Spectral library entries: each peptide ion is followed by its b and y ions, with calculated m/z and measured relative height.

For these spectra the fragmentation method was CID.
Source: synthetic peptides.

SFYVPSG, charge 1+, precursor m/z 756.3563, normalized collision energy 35
235.11 7 b2
260.12 29 y3
359.19 4 y4
398.17 59 b3
497.24 100 b4
522.26 3 y5
594.29 5 b5
681.32 4 b6

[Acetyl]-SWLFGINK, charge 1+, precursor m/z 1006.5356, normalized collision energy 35
316.13 12 b2
374.24 89 y3
429.21 86 b3
431.26 62 y4
576.28 51 b4
578.33 71 y5
633.30 100 b5
691.41 41 y6
746.39 24 b6
860.43 61 b7
877.49 44 y7

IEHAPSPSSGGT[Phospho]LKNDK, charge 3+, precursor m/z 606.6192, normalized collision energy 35
226.12 1 b4++
243.13 4 b2
309.18 3 y5++
376.18 6 y3
380.19 25 b3
410.20 4 b8++
428.20 1 y7++
451.23 40 b4
453.72 3 b9++
456.71 7 y8++
482.23 6 b10++
500.23 12 y9++
504.28 9 y4
510.74 3 b11++
543.74 16 y10++
548.28 6 b5
592.27 22 y11++
617.36 12 y5
635.31 76 b6
657.79 1 b13++
684.31 100 y13++
719.83 37 y14++
721.84 4 b14++
732.37 1 b7
778.86 7 b15++
788.36 31 y15++
819.40 3 b8
836.37 10 b16++
855.40 1 y7
906.43 3 b9
912.42 4 y8
963.45 1 b10
999.45 3 y9
1086.48 1 y10

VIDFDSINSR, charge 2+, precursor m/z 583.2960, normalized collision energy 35
175.12 2 y1
213.16 19 b2
262.15 5 y2
328.19 17 b3
376.19 16 y3
475.26 9 b4
477.22 5 y8++
489.28 7 y4
533.76 9 y9++
576.31 21 y5
590.28 3 b5
677.31 4 b6
691.34 30 y6
790.40 6 b7
838.41 20 y7
904.44 2 b8
953.43 100 y8
991.47 2 b9
1066.52 1 y9

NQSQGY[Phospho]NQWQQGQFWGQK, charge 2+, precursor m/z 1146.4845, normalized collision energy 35
332.19 7 y3
458.20 4 b4
515.22 3 b5
518.27 23 y4
646.81 6 y10++
665.34 44 y5
710.84 4 y11++
758.25 20 b6
767.86 2 y12++
793.40 16 y6
850.42 100 y7
872.29 12 b7
889.38 2 y13++
917.89 8 y14++
978.48 66 y8
981.92 35 y15++
1000.35 31 b8
1025.43 100 y16++
1089.46 48 y17++
1106.54 78 y9
1186.43 22 b9
1292.62 69 y10
1314.49 33 b10
1420.68 29 y11
1442.55 31 b11
1499.57 6 b12
1534.72 45 y12
1627.63 25 b13
1774.70 16 b14
1777.75 5 y13
1834.77 27 y14
1960.78 14 b15